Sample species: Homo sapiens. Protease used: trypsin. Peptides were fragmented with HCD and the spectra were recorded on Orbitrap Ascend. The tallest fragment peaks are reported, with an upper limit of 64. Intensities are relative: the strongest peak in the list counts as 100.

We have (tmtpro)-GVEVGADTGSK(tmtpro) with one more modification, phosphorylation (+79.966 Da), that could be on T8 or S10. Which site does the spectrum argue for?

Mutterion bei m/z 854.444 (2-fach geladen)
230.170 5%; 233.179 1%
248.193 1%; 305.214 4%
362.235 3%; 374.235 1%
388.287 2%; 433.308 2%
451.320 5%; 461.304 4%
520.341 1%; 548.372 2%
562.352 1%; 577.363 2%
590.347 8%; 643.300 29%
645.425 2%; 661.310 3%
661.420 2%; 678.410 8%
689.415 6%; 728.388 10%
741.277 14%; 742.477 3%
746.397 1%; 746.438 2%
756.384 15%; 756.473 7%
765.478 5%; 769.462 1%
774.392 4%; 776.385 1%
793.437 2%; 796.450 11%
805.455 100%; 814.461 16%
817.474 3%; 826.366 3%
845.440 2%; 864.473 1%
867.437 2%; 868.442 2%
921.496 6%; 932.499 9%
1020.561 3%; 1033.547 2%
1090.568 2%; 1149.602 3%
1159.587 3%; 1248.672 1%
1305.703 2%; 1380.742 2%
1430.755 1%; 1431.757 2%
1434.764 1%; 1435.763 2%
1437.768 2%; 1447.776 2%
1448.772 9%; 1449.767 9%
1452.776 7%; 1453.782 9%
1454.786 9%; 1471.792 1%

Evidence: b(8) at 1033.547 and b(9) at 1090.568. Fits S10. Does not fit T8. Modification site S10, peptide (tmtpro)-GVEVGADTGS(ph)K(tmtpro).

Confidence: high
Fragment ions: {"tag ion": 305.214, "b(1)": 362.235, "a(2)": 433.308, "y(1)": 451.320, "b(2)": 461.304, "y(2)-H3PO4": 520.341, "a(3)": 562.352, "y(3)-H3PO4": 577.363, "b(3)": 590.347, "a(4)": 661.420, "y(4)-H3PO4": 678.410, "b(4)": 689.415, "b(5)": 746.438, "y(4)": 776.385, "y(5)-H3PO4": 793.437, "precursor-H3PO4++": 805.455, "b(6)": 817.474, "precursor-H2O++": 845.440, "y(6)-H3PO4": 864.473, "y(7)-H3PO4": 921.496, "b(7)": 932.499, "y(8)-H3PO4": 1020.561, "b(8)": 1033.547, "b(9)": 1090.568, "y(9)-H3PO4": 1149.602, "b(10)-H3PO4": 1159.587, "y(10)-H3PO4": 1248.672}